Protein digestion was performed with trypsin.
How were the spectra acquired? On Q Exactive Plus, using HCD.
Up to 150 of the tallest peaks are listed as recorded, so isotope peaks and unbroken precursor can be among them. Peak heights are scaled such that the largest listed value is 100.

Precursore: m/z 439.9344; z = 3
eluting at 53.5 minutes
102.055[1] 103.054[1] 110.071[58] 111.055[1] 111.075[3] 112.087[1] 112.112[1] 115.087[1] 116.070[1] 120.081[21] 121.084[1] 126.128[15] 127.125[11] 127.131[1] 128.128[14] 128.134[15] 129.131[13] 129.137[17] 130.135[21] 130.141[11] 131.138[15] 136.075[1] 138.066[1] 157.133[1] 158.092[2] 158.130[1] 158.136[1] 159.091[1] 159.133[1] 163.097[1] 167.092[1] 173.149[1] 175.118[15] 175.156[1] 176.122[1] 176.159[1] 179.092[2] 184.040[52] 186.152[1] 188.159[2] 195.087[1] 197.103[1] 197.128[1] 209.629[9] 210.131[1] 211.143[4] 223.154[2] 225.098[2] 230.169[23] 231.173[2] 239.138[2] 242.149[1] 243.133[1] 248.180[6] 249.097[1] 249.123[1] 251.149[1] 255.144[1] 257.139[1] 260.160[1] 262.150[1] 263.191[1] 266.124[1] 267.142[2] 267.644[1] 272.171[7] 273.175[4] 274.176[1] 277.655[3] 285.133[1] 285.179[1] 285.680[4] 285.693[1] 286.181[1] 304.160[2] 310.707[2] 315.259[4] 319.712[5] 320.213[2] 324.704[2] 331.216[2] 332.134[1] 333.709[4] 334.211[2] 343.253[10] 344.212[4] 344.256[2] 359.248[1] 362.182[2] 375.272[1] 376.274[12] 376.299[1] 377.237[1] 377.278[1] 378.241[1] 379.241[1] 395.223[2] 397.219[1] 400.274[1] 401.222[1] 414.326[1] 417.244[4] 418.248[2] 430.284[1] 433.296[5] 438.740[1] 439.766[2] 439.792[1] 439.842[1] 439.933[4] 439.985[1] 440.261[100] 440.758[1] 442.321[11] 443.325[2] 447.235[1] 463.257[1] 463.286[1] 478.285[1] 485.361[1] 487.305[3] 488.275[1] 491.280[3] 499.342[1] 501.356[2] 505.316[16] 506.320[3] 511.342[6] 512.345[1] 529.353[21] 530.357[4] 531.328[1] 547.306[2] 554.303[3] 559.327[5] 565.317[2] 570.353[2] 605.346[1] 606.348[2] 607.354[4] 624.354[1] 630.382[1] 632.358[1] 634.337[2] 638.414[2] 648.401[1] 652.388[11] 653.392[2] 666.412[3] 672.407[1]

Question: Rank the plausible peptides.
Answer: (+229.16)-LVSHFEK(+229.16)
Estimated probability: 99%

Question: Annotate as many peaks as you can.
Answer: y1 +K(+229.16) = 376.274 | y2 +E = 505.316 | y3 +F = 652.388 | y4(2+) +H = 395.223 | y6(2+) +VS = 488.275 | b1 +(+229.16)-L = 343.253 | b2 +V = 442.321 | b3 +S = 529.353 | b4 +H = 666.412 | b4(2+) = 333.709 | y1-NH3 = 359.248 | y2-H2O = 487.305 | b3-H2O = 511.342 | b4-H2O = 648.401 | b4-H2O(2+) = 324.704 | a1 = 315.259 | a2 = 414.326 | a3 = 501.356 | a4 = 638.414 | parent(3+) = 439.933 | internal SH-CO = 197.103 | internal SH = 225.098 | internal HF-CO = 257.139 | internal HF = 285.133 | imm(E) = 102.055 | imm(H) = 110.071 | imm(F) = 120.081 | whole tag = 230.169 | reporter ion = 126.128 | reporter ion = 127.125 | reporter ion = 127.131 | reporter ion = 128.128 | reporter ion = 128.134 | reporter ion = 129.131 | reporter ion = 129.137 | reporter ion = 130.135 | reporter ion = 130.141 | reporter ion = 131.138 | imm(H)+i = 111.075 | imm(F)+i = 121.084 | whole tag+i = 231.173 | b4(2+)+i = 334.211 | b1+i = 344.256 | y1+i = 377.278 | b2+i = 443.325 | y2+i = 506.320 | b3-H2O+i = 512.345 | b3+i = 530.357 | y3+i = 653.392